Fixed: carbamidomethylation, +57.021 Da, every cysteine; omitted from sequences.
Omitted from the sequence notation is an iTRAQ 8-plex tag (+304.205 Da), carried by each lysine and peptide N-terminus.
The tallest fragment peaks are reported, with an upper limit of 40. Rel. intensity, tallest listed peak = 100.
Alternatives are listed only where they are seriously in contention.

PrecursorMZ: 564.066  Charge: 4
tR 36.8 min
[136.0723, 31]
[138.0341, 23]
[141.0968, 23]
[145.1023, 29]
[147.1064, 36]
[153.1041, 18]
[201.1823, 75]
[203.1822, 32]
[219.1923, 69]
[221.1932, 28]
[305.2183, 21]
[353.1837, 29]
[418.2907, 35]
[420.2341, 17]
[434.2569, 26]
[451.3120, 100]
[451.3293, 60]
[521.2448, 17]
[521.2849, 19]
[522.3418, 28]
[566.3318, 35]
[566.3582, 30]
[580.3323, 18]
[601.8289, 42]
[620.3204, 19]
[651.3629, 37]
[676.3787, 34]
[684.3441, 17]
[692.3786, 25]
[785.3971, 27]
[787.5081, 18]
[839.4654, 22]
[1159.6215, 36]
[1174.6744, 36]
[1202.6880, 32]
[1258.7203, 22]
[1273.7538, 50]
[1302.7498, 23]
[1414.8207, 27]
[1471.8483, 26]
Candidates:
1) LEELREQVLGSEDK (99%)
PTMs: only the fixed ones; Molecular formula: C83[13C]14H165N25[15N]2O33; Theoretical neutral mass: 2252.2473 Da; Share of listed intensity explained: 28%; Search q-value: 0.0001; Protein: Cyanobacterial aminoacyl-tRNA synthetase CAAD domain-containing protein (Ahy_Scaffold1g107513, A0A444WW96); Residues: 184-197; Precursor neutral mass: 2252.235 Da
Marked peaks: b1 = 418.2907 | y1 = 451.3120 | y2 = 566.3318 | b7 2+ = 601.8289 | b8 2+ = 651.3629 | b3 = 676.3787 | b7 = 1202.6880 | b9 = 1414.8207 | b10 = 1471.8483

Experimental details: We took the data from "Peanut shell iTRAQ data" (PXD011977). Sample organism: Arachis hypogaea. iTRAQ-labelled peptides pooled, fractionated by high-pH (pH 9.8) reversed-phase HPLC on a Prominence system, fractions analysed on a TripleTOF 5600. The sample: run type: fraction series; material: shell; extract: high-pH reversed-phase peptide fraction; itraq channels: mixed treatment conditions. Proteolysis: trypsin. Mass spectrometer used: TripleTOF 5600.